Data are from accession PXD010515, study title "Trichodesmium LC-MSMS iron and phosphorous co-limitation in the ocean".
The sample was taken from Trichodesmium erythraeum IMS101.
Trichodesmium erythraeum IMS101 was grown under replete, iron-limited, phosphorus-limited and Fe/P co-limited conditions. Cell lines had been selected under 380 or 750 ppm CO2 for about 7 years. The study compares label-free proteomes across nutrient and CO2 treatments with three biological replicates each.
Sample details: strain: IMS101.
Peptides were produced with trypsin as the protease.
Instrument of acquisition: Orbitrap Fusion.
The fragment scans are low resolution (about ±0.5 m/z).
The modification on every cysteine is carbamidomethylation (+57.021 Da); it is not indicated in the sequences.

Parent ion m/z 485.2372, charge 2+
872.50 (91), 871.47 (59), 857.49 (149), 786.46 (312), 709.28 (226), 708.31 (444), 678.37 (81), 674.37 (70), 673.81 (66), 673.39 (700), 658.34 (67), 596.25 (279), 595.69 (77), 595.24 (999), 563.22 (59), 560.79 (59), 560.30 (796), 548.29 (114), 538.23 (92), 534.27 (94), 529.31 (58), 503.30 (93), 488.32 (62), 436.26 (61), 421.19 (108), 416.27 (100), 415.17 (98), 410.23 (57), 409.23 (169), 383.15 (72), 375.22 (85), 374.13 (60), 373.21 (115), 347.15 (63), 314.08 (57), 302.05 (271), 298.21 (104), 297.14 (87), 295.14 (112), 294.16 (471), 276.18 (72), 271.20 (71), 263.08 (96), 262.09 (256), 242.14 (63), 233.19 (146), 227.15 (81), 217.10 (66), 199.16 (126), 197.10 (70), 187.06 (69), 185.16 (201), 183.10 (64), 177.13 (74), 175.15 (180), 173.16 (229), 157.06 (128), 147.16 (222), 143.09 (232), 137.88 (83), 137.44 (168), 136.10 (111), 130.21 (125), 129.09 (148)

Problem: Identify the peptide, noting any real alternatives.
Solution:
1. GGFLGEDFK | 0.99

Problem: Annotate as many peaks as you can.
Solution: 129.09 -> y1-H2O+ | 147.16 -> y1+ | 262.09 -> b3+ | 276.18 -> y2-H2O+ | 294.16 -> y2+ | 298.21 -> y5++ | 347.15 -> a4+ | 375.22 -> b4+ | 409.23 -> y3+ | 410.23 -> y3+ isotope | 538.23 -> y4+ | 595.24 -> y5+ | 658.34 -> b7-H2O+ | 708.31 -> y6+ | 709.28 -> y6+ isotope

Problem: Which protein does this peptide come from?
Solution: NADH ubiquinone oxidoreductase, 20 kDa subunit (Tery_3369, Q10Z53), residues 140 to 148.

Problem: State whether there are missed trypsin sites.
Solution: Missed cleavages: none.

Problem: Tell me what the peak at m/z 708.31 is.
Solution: It is y6+ at m/z 708.31: the last 6 residues (LGEDFK), charge 1+.